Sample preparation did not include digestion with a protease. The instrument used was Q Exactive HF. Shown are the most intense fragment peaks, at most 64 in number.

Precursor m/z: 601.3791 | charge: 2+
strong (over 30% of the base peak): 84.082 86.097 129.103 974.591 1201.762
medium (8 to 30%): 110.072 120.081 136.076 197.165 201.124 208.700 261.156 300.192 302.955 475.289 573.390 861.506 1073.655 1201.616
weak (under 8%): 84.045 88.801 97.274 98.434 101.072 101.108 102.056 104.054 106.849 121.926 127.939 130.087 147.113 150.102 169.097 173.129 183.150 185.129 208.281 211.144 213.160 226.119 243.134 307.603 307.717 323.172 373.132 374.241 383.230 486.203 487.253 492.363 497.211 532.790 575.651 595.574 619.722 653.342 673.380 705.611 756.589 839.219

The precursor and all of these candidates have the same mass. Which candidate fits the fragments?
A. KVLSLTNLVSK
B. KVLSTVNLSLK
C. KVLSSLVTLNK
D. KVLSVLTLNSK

Result: C, KVLSSLVTLNK. The number of matched b and y ions is 4 for A, 4 for B, 7 for C and 4 for D.

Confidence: almost certain
What each peak is: y1 = 147.113 | y2 = 261.156 | y3 = 374.241 | y4 = 475.289 | y8 = 861.506 | y9 = 974.591 | y10 = 1073.655 | y1-H2O = 129.103 | y1-NH3 = 130.087 | b2-NH3 = 211.144 | a1 = 101.108 | p = 1201.762 | int. VLS = 300.192 | K-NH3 immonium = 84.082 | L/I immonium = 86.097